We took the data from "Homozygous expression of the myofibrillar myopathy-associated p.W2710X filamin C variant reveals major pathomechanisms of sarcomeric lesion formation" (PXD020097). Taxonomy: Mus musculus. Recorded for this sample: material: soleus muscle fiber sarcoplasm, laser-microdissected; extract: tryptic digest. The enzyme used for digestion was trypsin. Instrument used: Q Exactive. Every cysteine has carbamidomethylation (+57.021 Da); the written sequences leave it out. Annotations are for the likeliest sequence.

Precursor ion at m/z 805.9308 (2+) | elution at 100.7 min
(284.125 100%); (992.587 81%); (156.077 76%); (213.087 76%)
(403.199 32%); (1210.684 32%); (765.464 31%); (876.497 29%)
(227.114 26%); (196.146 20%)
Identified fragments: y1 156.077, internal PD 213.087, y2 227.114, internal PDA 284.125, y7 765.464, y8-17 876.497, y9 992.587, y11 1210.684
Possible sequences:
- TSPDAFVQIALQLAH, probability 90%
Mods: none
Calculated mass: 1609.8464 Da
Mass error: +0.4 ppm
Bond coverage: 5 of 14
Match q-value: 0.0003
Source protein: Carnitine O-palmitoyltransferase 1, muscle isoform (Cpt1b, Q924X2)
Residues: 564-578
Taxon: Mus musculus
Specificity: one end was not made by the enzyme